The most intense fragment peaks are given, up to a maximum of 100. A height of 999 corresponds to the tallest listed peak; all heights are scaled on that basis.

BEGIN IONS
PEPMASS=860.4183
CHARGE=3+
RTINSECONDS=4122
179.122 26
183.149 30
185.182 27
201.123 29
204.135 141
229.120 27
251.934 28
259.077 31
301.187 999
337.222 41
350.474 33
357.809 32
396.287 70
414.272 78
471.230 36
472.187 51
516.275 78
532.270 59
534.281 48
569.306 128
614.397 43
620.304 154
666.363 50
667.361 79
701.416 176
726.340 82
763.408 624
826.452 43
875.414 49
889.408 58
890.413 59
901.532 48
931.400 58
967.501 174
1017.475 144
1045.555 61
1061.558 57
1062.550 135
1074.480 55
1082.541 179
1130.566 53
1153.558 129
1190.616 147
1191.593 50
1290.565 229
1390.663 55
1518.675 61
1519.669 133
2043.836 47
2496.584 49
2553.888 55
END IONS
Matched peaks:
201.123 TV internal
204.135 y2
229.120 EV internal
301.187 y3
414.272 y4
614.397 y6
701.416 y7
726.340 b6
889.408 b7
890.413 b7 iso1
901.532 y9
931.400 b16-NH3^2+
1017.475 b8
1061.558 y10
1074.480 b9
1190.616 y11
1290.565 b11
1518.675 b13
Shortlist:
- DEPREVYQGSEVEC(+57.02)TVSSLLPGK, probability 99%
Molecular formula: C109H175N29O41S
Precursor mass error: +4.3 ppm
Intensity explained: 47%
Backbone bonds with an ion: 13 of 22
Protein: Fibronectin type-III domain-containing protein 3A (FNDC3A, Q9Y2H6)
Organism: Homo sapiens
Neutral mass: 2578.233 Da

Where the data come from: Organism of origin: Homo sapiens. Sample details: strain: U2OS; extract: His10-SUMO-2 conjugate purification (denaturing). The digest was prepared with trypsin. Method used for fragmentation: HCD.